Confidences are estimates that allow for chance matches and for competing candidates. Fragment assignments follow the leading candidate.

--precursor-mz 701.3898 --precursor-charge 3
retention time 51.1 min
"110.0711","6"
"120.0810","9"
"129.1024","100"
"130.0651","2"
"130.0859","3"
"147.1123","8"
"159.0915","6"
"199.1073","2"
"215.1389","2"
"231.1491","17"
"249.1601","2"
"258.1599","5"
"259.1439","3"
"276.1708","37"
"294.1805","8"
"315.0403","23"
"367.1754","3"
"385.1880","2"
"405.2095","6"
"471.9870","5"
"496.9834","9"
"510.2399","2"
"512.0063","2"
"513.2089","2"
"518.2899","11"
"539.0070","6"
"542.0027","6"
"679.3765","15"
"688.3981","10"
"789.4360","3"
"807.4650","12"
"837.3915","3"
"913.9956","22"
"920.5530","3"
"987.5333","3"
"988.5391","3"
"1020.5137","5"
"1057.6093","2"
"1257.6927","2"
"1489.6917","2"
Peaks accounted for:
y1 +K: 147.1123
y2 +F: 294.1805
y7: 679.3765
y8 +K: 807.4650
y9 +L: 920.5530
y10 +H: 1057.6093
y17^2+: 913.9956
y18^2+ +F: 987.5333
b2 +KF: 276.1708
y1-H2O: 129.1024
y1-NH3: 130.0859
b2-H2O: 258.1599
b2-NH3: 259.1439
internal PTW-H2O: 367.1754
internal PTW: 385.1880
H immonium: 110.0711
F immonium: 120.0810
W immonium: 159.0915
Best match: KFPTWSVAQHLKGGLSAFK
P(correct): 90%
Mods: none; Formula: C100H152N26O24; Calculated monoisotopic mass: 2101.1473 Da; Intensity explained: 66%; Bonds covered: 8 of 18; From protein: Lysozyme g-like protein 2 (LYG2, Q86SG7); Residues: 162-180; Taxon: Homo sapiens; Measured neutral mass: 2101.148 Da; Residues the ladder does not order: P3-Q9, G13-A17

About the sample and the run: The biological source of the sample is Homo sapiens. Digestion was done with trypsin. Fragment ions were generated by HCD.